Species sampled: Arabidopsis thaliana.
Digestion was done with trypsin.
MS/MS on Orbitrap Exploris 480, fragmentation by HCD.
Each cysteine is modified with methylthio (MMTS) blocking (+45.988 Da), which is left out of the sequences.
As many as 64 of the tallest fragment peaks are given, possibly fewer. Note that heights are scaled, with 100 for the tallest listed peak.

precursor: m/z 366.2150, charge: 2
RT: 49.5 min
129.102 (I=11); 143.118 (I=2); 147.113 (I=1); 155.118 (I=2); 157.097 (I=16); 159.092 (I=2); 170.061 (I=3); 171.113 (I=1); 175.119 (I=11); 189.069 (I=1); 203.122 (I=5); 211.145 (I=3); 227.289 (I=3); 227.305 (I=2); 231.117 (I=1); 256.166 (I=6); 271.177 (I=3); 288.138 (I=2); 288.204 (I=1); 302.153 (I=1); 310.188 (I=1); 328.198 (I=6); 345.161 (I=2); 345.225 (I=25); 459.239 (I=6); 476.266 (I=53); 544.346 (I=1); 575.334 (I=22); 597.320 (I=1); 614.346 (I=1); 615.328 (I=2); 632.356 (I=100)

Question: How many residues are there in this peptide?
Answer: 7 residues long.

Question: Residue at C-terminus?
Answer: It is arginine (R).

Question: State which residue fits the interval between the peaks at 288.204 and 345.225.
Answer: The observed gap, 57.021, agrees with the residue mass of glycine (G), 57.021.

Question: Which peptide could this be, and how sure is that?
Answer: VGVMGIR
Confidence: 0.99
Other candidates: none close

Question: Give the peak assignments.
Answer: 175.12 y_1, 288.20 y_2, 345.23 y_3, 476.27 y_4, 575.33 y_5, 632.36 y_6, 157.10 b_2, 256.17 b_3, 271.18 y_2-NH3, 328.20 y_3-NH3, 459.24 y_4-NH3, 615.33 y_6-NH3, 129.10 a_2, 143.12 int(GI-CO), 171.11 int(GI), 189.07 int(MG), 203.12 int(VM-CO), 231.12 int(VM), 288.14 int(GVM), 302.15 int(MGI), 345.16 int(GVMG)

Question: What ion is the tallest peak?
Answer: The identity of the m/z 632.356 peak is y_6: the last 6 residues (GVMGIR), charge 1+.